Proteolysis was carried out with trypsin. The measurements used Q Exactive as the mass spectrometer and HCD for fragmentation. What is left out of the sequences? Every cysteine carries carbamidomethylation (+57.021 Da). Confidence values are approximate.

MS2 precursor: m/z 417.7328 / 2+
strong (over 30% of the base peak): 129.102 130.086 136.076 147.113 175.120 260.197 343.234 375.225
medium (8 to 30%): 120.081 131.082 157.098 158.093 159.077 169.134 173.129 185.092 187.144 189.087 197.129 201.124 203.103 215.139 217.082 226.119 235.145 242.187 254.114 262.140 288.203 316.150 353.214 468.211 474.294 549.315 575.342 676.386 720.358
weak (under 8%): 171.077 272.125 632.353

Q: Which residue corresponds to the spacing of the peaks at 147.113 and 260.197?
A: Peak-to-peak difference 113.084; matches leucine or isoleucine (L/I), residue mass 113.084.

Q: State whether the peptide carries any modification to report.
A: No, nothing to report.

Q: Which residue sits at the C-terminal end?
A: That is lysine (K).

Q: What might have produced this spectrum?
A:
- ASTTVDLK, 0.99

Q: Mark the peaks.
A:
147.113,y1 +K
260.197,y2 +L
375.225,y3 +D
474.294,y4 +V
575.342,y5 +T
676.386,y6 +T
159.077,b2 +AS
129.102,y1-H2O
130.086,y1-NH3
242.187,y2-H2O
131.082,a2
171.077,internal ST-H2O
173.129,internal TV-CO
185.092,internal TT-H2O
189.087,internal ST
201.124,internal TV
203.103,internal TT
316.150,internal TVD

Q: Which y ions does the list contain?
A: y1, y2, y3, y4, y5 and y6.

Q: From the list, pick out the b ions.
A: b2.

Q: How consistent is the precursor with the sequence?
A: The calculated m/z is 417.7320, so the error is +1.9 ppm.